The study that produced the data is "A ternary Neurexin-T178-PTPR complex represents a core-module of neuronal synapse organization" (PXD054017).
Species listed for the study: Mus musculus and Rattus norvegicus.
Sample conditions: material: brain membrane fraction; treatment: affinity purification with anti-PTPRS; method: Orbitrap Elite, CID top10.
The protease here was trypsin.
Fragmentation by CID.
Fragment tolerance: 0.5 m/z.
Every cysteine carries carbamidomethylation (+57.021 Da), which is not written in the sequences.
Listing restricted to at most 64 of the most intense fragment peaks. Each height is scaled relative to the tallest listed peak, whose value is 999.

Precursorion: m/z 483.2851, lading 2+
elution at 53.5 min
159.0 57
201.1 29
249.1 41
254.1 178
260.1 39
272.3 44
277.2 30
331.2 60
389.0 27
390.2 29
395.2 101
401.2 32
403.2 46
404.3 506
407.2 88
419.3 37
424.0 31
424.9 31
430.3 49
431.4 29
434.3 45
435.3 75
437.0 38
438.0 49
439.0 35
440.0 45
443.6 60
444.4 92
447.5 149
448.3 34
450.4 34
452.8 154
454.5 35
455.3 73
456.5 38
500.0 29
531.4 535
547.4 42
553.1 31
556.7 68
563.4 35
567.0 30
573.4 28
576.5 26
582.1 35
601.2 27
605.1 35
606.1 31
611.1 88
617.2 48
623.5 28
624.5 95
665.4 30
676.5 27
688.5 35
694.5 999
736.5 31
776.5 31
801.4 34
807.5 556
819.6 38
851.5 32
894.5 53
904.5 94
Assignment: ASLYSLALK (99%)
Elemental formula: C45H76N10O13
Monoisotopic mass: 964.5593 Da
Share of listed intensity explained: 62%
Bond coverage: 7 of 8
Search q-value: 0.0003
Neutral mass: 964.556 Da
Assigned peaks: 331.2: y3, 444.4: y4, 531.4: y5, 694.5: y6, 807.5: y7, 404.3: y7^2, 894.5: y8, 159.0: b2, 272.3: b3, 435.3: b4, 819.6: b8, 676.5: y6-H2O, 395.2: y7-H2O^2, 254.1: b3-H2O, 688.5: b7-H2O, 801.4: b8-H2O, 407.2: a4